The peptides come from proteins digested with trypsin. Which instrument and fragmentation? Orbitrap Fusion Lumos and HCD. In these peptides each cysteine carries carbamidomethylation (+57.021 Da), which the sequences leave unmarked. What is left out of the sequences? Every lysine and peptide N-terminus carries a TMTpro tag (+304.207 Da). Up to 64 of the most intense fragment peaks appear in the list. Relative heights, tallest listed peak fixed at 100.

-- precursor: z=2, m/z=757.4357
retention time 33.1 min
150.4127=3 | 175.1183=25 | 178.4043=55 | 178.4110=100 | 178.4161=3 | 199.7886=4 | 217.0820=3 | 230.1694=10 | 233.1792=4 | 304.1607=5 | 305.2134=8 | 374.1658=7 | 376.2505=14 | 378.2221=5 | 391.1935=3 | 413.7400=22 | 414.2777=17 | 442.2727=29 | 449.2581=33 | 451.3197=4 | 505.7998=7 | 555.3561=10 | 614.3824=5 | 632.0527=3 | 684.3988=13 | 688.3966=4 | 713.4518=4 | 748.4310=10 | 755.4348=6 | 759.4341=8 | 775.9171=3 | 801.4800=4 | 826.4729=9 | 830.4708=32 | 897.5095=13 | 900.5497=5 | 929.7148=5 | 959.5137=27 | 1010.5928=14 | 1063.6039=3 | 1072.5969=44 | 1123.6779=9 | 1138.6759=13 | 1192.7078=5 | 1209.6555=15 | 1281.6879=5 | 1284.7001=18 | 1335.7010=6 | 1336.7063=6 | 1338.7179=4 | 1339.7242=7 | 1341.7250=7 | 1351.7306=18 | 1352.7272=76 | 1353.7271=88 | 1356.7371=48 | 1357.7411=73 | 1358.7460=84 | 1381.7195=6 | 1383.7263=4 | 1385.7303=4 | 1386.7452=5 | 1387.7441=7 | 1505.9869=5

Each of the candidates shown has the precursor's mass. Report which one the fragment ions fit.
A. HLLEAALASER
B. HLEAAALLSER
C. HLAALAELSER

B, that is, HLEAAALLSER. b and y ions matched: 8 for A, 19 for B and 10 for C.

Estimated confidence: confident
Fragment annotation: y(1) at 175.1183; y(2) at 304.1607; y(3) at 391.1935; y(6) at 688.3966; y(7) at 759.4341; y(8) at 830.4708; y(9) at 959.5137; y(10) at 1072.5969; b(1) at 442.2727; b(2) at 555.3561; b(3) at 684.3988; b(4) at 755.4348; b(5) at 826.4729; b(5)^2 at 413.7400; b(6) at 897.5095; b(6)^2 at 449.2581; b(7) at 1010.5928; b(7)^2 at 505.7998; b(8) at 1123.6779; y(3)-NH3 at 374.1658; b(9)-H2O at 1192.7078; a(1) at 414.2777; parent-H2O^2 at 748.4310; whole tag at 305.2134
Likely co-fragmented peptide: APTNIVYK/2 at m/z 757.47, with y(1) at 451.3197; y(2) at 614.3824; y(3) at 713.4518; b(5) at 801.4800; b(6) at 900.5497; b(7) at 1063.6039; y(7) at 1138.6759